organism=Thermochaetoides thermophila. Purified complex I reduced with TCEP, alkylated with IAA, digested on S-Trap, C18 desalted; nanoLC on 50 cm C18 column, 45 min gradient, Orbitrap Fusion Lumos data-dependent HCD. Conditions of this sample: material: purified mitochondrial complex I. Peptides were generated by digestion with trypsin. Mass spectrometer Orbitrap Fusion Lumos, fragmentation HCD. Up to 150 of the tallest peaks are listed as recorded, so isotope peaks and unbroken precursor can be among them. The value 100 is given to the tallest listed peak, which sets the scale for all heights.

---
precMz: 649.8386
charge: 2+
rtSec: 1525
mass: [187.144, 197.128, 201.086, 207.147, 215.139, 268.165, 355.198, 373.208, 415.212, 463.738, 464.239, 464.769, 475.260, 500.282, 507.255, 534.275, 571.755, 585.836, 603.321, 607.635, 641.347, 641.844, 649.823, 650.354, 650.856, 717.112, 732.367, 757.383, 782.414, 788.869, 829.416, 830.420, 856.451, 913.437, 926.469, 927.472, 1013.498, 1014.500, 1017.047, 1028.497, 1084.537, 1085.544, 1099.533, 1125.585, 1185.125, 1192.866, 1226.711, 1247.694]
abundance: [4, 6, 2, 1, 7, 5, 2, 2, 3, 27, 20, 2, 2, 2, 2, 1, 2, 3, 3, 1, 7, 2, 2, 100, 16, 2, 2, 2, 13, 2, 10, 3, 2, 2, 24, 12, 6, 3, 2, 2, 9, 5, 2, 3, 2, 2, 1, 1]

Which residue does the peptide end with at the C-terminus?
Arginine [R].

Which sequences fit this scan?
1) LTASPPEQAAASR (confidence 99%)

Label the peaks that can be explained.
475.260,y5
603.321,y6
732.367,y7
829.416,y8
415.212,y8++
926.469,y9
463.738,y9++
1013.498,y10
507.255,y10++
1084.537,y11
215.139,b2
373.208,b4
197.128,b2-H2O
268.165,b3-H2O
355.198,b4-H2O
187.144,a2
464.239,y9++ iso1
830.420,y8 iso1
927.472,y9 iso1
1014.500,y10 iso1
1085.544,y11 iso1

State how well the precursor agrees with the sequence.
Using the theoretical m/z of 649.8386, one obtains an error of 0.0 ppm.

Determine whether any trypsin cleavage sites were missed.
Zero.